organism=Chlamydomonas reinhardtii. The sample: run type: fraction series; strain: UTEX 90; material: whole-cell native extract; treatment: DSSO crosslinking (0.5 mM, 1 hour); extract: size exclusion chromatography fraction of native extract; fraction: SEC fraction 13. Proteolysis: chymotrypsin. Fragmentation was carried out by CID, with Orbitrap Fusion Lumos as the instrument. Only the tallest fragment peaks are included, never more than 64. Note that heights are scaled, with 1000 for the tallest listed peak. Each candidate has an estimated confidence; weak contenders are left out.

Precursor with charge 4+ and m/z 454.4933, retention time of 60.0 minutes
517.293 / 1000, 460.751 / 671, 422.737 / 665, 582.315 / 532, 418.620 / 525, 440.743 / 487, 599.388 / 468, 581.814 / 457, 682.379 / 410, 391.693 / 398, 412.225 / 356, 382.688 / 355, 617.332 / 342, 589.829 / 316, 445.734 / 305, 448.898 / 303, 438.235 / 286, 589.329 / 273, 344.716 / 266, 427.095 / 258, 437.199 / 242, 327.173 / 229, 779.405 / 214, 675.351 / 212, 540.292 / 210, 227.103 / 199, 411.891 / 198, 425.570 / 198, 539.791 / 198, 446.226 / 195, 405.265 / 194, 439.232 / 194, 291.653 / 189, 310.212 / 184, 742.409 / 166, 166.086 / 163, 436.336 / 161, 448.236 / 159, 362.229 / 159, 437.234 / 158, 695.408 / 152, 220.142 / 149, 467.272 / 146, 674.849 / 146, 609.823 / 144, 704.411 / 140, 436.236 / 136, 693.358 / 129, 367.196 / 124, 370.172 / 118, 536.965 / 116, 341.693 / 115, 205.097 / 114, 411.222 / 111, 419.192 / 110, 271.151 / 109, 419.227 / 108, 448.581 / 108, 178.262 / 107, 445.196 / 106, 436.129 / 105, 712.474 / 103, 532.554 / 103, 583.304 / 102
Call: NRPVDAELAREIREF - 99%
Chemical formula: C78H127N25O25
Theoretical neutral mass: 1813.9435 Da
Precursor error: +0.3 ppm
Explained intensity: 37%
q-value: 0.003
Organism: Chlamydomonas reinhardtii
Neutral mass: 1813.944 Da
Order taken from the database: N1-R2, P3-V4, A9-R10, E11-E14
Peaks accounted for: y1 = 166.086; y5 = 693.358; y7++ = 460.751; y8++ = 517.293; y9++ = 581.814; y10++ = 617.332; y10+++ = 411.891; y11++ = 674.849; b2 = 271.151; b4 = 467.272; b5++ = 291.653; b6++ = 327.173; b7++ = 391.693; b8++ = 448.236; y5-H2O = 675.351; b7-H2O++ = 382.688; b8-H2O++ = 439.232; y9++ isotope = 582.315